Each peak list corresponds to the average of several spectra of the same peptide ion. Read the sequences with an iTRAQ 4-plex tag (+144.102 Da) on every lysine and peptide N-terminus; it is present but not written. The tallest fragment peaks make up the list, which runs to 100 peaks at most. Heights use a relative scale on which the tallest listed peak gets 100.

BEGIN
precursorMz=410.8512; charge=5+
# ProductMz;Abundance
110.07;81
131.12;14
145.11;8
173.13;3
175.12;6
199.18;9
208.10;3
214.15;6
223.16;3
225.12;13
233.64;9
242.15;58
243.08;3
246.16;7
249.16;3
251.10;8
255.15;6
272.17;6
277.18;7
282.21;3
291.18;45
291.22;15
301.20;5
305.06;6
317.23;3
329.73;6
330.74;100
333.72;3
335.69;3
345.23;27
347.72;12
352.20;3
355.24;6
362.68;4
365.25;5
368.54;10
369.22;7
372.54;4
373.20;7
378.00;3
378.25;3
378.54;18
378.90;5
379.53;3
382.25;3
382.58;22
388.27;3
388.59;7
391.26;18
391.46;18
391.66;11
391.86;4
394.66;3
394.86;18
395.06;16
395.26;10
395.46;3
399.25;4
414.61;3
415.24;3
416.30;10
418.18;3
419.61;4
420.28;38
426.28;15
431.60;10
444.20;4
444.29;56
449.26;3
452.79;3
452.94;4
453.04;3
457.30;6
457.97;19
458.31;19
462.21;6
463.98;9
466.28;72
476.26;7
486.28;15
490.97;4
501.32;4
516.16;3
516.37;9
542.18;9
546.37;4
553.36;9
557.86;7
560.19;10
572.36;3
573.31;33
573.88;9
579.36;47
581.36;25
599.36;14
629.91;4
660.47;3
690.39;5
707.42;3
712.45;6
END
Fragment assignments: 291.22 [y1], 282.21 [y2^2+], 660.47 [y3], 330.74 [y3^2+], 415.24 [y7^3+], 452.94 [y8^3+], 246.16 [b1], 345.23 [b2], 444.29 [b3], 581.36 [b4], 291.18 [b4^2+], 347.72 [b5^2+], 365.25 [y4-98^2+], 629.91 [y8-98^2+], 426.28 [b3-18], 395.26 [b6-18^2+], 317.23 [a2], 416.30 [a3], 553.36 [a4], 391.26 [prec-98^5+], 110.07 [immonium H], 145.11 [tag ion], 391.46 [prec-98^5+ isotope], 391.66 [prec-98^5+ 2nd isotope], 391.86 [prec-98^5+ 3rd isotope]
Putative peptide: TVVHLLSGKS[+79.9663]PKK [80%] or TVVHLLS[+79.9663]GKSPKK [20%]
The site of the modification is ambiguous.
Source protein: Treacle protein (Tcof1, O08784); Position in protein: 145-157; Taxon: Mus musculus

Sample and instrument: Species sampled: Mus musculus. Fragmentation method: HCD.